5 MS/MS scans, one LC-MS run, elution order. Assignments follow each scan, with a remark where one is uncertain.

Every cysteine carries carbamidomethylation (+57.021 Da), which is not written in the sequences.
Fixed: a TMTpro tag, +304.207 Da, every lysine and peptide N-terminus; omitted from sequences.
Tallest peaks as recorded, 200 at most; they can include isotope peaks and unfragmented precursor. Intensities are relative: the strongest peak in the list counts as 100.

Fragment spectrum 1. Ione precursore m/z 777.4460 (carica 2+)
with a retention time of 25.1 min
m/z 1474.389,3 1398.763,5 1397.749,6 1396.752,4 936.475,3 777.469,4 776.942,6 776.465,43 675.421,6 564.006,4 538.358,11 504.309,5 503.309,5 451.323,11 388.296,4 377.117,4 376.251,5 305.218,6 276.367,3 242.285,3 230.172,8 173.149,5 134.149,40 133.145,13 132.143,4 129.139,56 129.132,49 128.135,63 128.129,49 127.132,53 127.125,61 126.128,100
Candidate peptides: no peptide assigned

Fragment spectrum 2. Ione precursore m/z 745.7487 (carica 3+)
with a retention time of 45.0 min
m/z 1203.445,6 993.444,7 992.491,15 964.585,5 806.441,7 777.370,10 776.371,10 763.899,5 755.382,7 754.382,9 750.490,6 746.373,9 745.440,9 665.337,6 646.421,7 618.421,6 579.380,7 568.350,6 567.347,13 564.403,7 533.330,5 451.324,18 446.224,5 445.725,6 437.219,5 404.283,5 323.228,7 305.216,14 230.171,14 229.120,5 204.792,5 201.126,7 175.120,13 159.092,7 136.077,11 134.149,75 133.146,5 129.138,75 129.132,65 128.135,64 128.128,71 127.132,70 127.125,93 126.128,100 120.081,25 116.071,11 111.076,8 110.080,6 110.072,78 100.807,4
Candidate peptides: no reliable match

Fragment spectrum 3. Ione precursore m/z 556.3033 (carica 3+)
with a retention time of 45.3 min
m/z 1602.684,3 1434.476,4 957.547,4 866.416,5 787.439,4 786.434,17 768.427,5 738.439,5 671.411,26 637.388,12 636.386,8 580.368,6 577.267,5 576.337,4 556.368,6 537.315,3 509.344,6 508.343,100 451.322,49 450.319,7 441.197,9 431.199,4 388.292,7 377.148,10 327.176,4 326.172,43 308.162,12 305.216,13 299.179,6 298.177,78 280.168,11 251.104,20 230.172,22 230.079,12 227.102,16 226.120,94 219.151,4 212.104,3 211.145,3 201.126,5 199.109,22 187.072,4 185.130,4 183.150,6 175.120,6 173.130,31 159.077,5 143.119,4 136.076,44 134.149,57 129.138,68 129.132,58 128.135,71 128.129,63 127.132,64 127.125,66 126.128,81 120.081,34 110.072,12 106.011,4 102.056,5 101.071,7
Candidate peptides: unknown

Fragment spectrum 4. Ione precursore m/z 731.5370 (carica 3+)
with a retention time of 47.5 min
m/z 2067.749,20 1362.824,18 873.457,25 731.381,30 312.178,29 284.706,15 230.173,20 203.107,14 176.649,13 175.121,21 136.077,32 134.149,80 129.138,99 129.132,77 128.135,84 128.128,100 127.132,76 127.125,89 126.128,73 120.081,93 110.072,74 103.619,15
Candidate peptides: unidentified

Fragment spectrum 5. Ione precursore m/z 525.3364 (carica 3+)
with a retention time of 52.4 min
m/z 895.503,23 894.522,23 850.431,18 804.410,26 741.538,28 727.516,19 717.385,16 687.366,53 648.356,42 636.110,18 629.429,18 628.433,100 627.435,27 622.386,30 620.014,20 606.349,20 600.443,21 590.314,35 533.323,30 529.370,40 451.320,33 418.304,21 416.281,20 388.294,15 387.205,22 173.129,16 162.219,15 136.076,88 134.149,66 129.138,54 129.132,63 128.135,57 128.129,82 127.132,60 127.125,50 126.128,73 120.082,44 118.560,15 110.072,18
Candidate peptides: unknown

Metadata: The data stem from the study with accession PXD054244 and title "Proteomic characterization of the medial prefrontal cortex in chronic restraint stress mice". The material is from Mus musculus. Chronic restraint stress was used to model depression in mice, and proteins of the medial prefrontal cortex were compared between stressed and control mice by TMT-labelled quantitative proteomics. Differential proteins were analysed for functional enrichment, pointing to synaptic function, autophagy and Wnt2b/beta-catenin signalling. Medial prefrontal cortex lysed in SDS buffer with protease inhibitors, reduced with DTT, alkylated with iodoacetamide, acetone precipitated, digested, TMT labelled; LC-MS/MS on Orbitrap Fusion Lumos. Cleaved with trypsin. The mass spectrometer used for acquisition was Orbitrap Fusion Lumos.